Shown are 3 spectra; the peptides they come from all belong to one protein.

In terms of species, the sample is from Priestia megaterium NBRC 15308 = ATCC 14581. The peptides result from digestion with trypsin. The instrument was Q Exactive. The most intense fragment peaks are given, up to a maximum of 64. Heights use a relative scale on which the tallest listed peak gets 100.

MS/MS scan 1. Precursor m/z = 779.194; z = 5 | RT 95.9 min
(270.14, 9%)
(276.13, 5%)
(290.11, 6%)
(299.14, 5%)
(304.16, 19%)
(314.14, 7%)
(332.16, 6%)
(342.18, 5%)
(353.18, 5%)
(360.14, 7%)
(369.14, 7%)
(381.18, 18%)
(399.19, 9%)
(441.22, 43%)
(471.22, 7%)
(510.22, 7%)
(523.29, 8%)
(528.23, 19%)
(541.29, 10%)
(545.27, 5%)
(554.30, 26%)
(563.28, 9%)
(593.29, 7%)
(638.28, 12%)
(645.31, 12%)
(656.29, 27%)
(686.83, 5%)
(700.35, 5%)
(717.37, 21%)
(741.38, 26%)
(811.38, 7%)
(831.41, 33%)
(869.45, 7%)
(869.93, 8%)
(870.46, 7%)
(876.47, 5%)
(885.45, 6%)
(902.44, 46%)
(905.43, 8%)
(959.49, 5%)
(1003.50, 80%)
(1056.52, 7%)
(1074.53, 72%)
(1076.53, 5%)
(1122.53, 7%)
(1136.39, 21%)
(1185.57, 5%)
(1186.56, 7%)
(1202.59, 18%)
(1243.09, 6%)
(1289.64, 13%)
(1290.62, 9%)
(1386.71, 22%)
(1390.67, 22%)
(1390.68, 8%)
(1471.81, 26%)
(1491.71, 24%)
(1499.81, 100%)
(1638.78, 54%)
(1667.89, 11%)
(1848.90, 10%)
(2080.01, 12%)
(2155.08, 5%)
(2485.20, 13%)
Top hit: TPDKVAEKLEAFGIPATEEQVFTTSQATANYLHER
ID confidence: firm
Peaks accounted for: internal PAT 270.14 | internal AFG 276.13 | y2 304.16 | b3 314.14 | internal TEE 360.14 | internal PATE 399.19 | y3 441.22 | b5-H2O 523.29 | internal PATEE 528.23 | b5 541.29 | y4 554.30 | y10-NH3^2 593.29 | y11^2 645.31 | internal PATEEQ 656.29 | y12-H2O^2 686.83 | y5-NH3 700.35 | y5 717.37 | b7 741.38 | y14-NH3^2 811.38 | y6 831.41 | b17-NH3^2 876.47 | y7 902.44 | y8 1003.50 | y9-H2O 1056.52 | y9 1074.53 | y10-NH3 1185.57 | y10 1202.59 | y11 1289.64 | b13 1386.71 | y12 1390.67 | a14 1471.81 | y13 1491.71 | b14 1499.81 | y14 1638.78 | b16 1667.89 | y16-NH3 1848.90 | b20 2155.08

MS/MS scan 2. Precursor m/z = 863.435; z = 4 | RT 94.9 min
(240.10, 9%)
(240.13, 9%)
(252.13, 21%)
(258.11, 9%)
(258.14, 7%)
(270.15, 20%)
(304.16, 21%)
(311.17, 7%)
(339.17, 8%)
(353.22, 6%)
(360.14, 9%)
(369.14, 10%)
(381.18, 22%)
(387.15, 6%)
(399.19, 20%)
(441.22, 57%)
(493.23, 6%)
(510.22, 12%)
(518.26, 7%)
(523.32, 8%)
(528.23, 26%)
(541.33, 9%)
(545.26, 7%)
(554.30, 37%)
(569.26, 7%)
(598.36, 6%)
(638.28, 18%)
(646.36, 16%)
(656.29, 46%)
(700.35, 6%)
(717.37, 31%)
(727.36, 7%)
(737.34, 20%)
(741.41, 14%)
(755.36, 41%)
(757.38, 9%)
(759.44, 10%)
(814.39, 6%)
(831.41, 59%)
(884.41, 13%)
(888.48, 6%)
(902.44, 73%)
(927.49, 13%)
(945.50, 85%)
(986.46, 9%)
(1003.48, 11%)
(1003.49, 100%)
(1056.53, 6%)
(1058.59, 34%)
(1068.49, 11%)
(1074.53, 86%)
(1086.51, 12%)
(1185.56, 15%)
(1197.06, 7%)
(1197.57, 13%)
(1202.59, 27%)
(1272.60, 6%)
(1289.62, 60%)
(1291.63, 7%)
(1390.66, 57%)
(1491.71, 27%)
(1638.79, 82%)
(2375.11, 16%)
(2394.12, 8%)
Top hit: VAEKLEAFGIPATEEQVFTTSQATANYLHER
ID confidence: firm
Peaks accounted for: internal EQ-H2O 240.10 | internal EK-H2O 240.13 | internal PAT-H2O 252.13 | internal EQ 258.11 | internal EK 258.14 | internal PAT 270.15 | y2 304.16 | internal TEE 360.14 | internal EEQ-H2O 369.14 | internal EEQ 387.15 | internal PATE 399.19 | y3 441.22 | b5-H2O 523.32 | internal PATEE 528.23 | b5 541.33 | y4 554.30 | internal PATEEQ 656.29 | y5 717.37 | b7 741.41 | y6-NH3 814.39 | y6 831.41 | b8 888.48 | y7 902.44 | b9-H2O 927.49 | b9 945.50 | y8-NH3 986.46 | y8 1003.49 | y9-H2O 1056.53 | b10 1058.59 | y9 1074.53 | y10-NH3 1185.56 | y21^2 1197.06 | y10 1202.59 | y11-NH3 1272.60 | y11 1289.62 | y12 1390.66 | y13 1491.71 | y14 1638.79 | y21-H2O 2375.11

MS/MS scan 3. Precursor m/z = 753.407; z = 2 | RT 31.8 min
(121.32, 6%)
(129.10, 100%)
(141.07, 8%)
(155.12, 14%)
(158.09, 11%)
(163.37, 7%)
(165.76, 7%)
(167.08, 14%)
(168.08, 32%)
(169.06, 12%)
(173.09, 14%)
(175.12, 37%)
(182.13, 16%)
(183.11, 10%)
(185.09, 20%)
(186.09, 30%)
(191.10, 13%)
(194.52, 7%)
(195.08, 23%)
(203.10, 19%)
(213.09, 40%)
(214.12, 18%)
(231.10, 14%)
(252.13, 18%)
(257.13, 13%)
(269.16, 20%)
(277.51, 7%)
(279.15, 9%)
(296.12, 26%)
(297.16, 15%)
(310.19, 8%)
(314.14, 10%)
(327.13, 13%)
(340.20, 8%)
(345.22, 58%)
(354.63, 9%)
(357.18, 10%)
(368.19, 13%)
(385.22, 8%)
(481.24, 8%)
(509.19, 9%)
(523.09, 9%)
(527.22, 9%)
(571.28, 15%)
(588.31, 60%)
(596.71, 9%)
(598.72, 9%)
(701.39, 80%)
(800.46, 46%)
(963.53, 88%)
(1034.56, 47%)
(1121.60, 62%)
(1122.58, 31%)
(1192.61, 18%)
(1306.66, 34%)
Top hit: KANASAYVIGGEGIR
ID confidence: firm
Peaks accounted for: y1-NH3 158.09 | y1 175.12 | b2-H2O 182.13 | b2-NH3 183.11 | internal AN 186.09 | b3-NH3 297.16 | y3 345.22 | internal IGGE 357.18 | b4-NH3 368.19 | b4 385.22 | y6-NH3 571.28 | y6 588.31 | y7 701.39 | y8 800.46 | y9 963.53 | y10 1034.56 | y11 1121.60 | y13 1306.66

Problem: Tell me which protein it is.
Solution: Acid sugar phosphatase (BG04_1969, A0A0B6AI19).

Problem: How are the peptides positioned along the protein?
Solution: TPDKVAEKLEAFGIPATEEQVFTTSQATANYLHER (49-83), VAEKLEAFGIPATEEQVFTTSQATANYLHER (53-83), KANASAYVIGGEGIR (84-98).

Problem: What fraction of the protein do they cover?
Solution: In residues: 50 of 256, or 20%.